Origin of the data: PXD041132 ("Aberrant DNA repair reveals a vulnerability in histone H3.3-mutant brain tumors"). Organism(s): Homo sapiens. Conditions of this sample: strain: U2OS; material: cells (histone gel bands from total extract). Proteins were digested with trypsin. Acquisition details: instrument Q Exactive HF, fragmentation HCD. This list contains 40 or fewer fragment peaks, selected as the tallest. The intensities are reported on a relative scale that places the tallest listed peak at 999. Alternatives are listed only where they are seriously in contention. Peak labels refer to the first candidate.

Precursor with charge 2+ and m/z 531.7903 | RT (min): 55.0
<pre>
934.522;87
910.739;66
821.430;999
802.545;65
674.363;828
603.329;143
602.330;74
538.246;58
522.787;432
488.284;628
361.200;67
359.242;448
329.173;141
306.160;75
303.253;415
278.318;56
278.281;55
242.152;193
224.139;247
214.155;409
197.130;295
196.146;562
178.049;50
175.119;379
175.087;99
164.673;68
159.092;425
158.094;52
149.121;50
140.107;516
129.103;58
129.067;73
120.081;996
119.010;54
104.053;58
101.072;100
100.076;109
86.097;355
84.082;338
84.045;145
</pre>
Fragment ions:
* 175.12 = y1
* 359.24 = y2
* 488.28 = y3
* 674.36 = y4
* 821.43 = y5
* 934.52 = y6
* 242.15 = b2
* 158.09 = y1-NH3
* 329.17 = y4-NH3++
* 224.14 = b2-H2O
* 101.07 = a1
* 214.16 = a2
* 522.79 = p-H2O++
* 84.05 = immonium E-H2O
* 86.10 = immonium L/I
* 120.08 = immonium F
* 159.09 = immonium W
Putative peptide: QLFWEK[Propionyl]R - good, 90%
Modified residues: propionylation on K6; Calculated monoisotopic mass: 1061.5658 Da; Matched intensity: 67%; Species: Homo sapiens